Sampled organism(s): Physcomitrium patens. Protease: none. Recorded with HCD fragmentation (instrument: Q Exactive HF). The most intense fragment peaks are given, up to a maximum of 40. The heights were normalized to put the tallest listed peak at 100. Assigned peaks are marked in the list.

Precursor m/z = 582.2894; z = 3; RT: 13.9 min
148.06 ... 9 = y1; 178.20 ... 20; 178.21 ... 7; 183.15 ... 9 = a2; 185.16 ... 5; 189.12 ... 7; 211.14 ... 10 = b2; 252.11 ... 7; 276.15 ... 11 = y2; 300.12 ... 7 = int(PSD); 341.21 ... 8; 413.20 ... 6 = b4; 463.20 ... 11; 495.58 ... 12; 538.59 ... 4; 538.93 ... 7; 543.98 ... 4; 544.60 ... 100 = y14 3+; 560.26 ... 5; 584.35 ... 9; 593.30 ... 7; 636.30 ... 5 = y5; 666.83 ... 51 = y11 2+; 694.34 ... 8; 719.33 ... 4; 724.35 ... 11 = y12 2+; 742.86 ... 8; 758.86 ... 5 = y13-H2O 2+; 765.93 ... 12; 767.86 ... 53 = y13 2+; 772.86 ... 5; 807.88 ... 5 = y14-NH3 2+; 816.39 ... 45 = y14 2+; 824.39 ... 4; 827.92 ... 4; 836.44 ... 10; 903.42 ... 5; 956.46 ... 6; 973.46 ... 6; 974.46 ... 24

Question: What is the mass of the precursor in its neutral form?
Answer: Result 1743.846 Da; calc: (m/z − 1.00728) × 3.

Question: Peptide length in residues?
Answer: Its length is 15 residues.

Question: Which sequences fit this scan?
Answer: LPSDPAERKDMQTKE (secure)